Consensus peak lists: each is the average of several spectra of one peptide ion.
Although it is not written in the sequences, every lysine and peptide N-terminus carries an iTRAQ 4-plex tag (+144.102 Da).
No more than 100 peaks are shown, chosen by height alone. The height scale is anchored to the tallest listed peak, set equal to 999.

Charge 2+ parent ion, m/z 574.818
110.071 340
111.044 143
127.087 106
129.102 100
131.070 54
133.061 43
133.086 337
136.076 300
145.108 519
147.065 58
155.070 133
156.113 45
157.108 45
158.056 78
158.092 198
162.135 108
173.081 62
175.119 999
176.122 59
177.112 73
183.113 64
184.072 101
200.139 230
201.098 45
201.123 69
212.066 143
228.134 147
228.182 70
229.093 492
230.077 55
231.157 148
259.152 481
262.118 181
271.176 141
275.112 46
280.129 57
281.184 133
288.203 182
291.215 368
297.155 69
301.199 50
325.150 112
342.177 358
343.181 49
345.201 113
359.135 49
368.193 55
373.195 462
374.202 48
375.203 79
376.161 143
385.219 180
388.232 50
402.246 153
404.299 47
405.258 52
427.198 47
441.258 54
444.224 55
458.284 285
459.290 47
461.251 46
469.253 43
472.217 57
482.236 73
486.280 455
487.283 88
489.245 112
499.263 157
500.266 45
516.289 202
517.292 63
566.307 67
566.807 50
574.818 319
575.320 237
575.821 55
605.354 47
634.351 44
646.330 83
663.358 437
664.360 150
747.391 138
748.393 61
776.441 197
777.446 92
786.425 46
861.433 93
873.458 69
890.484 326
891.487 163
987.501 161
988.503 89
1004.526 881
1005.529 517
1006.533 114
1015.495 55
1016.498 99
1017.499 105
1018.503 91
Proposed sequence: NNLFNNIR
Estimated confidence: 0.99
PTMs: only the fixed ones
Elemental formula: C47[13C]3H81N16[15N]O14
Calculated mass: 1147.6220 Da
Matched intensity: 61%
Bonds covered: 7 of 7
Peak identities: 175.119 y(1), 145.108 whole tag, 229.093 int NN, 259.152 b(1), 373.195 b(2), 486.280 b(3), 663.358 y(5), 342.177 int NNI, 890.484 y(7), 574.818 precursor²⁺, 458.284 a(3), 575.320 precursor²⁺ M+1, 200.139 int NL-CO, 516.289 y(4), 158.092 y(1)-NH3, 776.441 y(6), 288.203 y(2), 262.118 int FN, 385.219 y(3)-NH3, 891.487 y(7) M+1, 499.263 y(4)-NH3, 402.246 y(3), 664.360 y(5) M+1, 231.157 a(1), 228.134 int NL, 376.161 int FNN, 271.176 y(2)-NH3, 747.391 b(5), 345.201 a(2), 489.245 int NLFN, 861.433 b(6), 777.446 y(6) M+1, 487.283 b(3) M+1, 646.330 y(5)-NH3, 375.203 int NLF, 873.458 y(7)-NH3, 566.307 precursor-NH3²⁺, 517.292 y(4) M+1, 748.393 b(5) M+1, 176.122 y(1) M+1, 575.821 precursor²⁺ M+2, 566.807 precursor-NH3²⁺ M+1, 343.181 int NNI M+1, 374.202 b(2) M+1, 459.290 a(3) M+1, 201.098 int NN-CO, 500.266 y(4)-NH3 M+1, 157.108 y(1)-H2O, 469.253 b(3)-NH3

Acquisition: Source organism: Plasmodium falciparum. MS2 fragmentation method: HCD.